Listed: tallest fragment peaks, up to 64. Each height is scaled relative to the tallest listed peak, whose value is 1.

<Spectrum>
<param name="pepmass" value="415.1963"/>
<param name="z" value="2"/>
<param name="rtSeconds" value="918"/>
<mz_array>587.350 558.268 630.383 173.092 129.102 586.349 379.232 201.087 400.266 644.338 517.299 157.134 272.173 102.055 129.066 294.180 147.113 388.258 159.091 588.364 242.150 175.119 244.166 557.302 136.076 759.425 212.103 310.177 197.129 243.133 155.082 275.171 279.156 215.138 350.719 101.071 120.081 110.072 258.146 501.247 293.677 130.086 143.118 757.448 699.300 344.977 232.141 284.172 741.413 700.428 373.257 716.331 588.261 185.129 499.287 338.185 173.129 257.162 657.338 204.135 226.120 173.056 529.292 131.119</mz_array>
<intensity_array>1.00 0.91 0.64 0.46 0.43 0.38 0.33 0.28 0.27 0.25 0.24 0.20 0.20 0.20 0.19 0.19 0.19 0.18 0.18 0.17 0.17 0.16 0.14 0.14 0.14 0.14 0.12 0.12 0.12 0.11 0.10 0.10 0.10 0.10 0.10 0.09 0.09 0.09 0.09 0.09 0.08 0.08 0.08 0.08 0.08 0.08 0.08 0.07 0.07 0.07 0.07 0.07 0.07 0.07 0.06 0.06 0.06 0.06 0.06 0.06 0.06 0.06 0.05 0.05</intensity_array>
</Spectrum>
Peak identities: 175.119 y1 +R; 338.185 y2 +Y; 501.247 y3 +Y; 558.268 y4 +G; 657.338 y5 +V; 173.056 b2 +DG; 136.076 imm. Y
Assignment: DGVGYYR (90%)
Intensity explained: 14% | From protein: Acetate--CoA ligase (Celly_1908, F0RCN4) | Species: Cellulophaga lytica | Residues the ladder does not order: D1-G2
Likely also present: AEIELQK/2 at m/z 415.73, with 147.113 y1; 201.087 b2; 275.171 y2; 388.258 y3; 517.299 y4; 630.383 y5; 759.425 y6

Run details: The study covers Cellulophaga lytica and Pseudosulfitobacter pseudonitzschiae. Sample details: material: cells from agar colonies; medium: RMAR agar (1.2% agar). Digest: trypsin. Note that the data were acquired on Orbitrap Exploris 480 with HCD fragmentation.